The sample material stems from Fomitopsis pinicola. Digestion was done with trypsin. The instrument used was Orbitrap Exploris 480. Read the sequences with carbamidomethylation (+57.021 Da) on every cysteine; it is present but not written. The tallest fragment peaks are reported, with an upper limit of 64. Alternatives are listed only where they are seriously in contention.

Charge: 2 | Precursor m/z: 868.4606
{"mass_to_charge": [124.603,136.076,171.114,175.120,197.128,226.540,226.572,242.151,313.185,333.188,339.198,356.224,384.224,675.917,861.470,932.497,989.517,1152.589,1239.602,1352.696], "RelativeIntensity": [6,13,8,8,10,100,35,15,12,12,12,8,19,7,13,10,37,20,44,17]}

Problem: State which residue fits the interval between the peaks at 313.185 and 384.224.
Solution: The residue matching the gap of 71.039 is alanine (A), residue mass 71.037.

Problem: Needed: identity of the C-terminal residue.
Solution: Arginine, symbol R.

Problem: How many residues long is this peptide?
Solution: 18 residues in total.

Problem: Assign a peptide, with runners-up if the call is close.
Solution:
#1 GLAAALSYGASGVWVGTR (99%)

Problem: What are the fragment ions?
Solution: y12 1239.602 | y10 989.517 | y11 1152.589 | b5 384.224 | y13 1352.696 | b3 242.151 | y8 861.470 | imm(Y) 136.076 | b4 313.185 | y3 333.188 | y9 932.497 | y1 175.120 | b2 171.114

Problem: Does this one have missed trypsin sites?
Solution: Missed sites: 0.

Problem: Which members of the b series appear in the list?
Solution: b2, b3, b4 and b5.

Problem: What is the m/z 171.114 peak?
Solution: m/z: 171.114 | Ion: b2 | Description: the first 2 residues (GL), charge 1+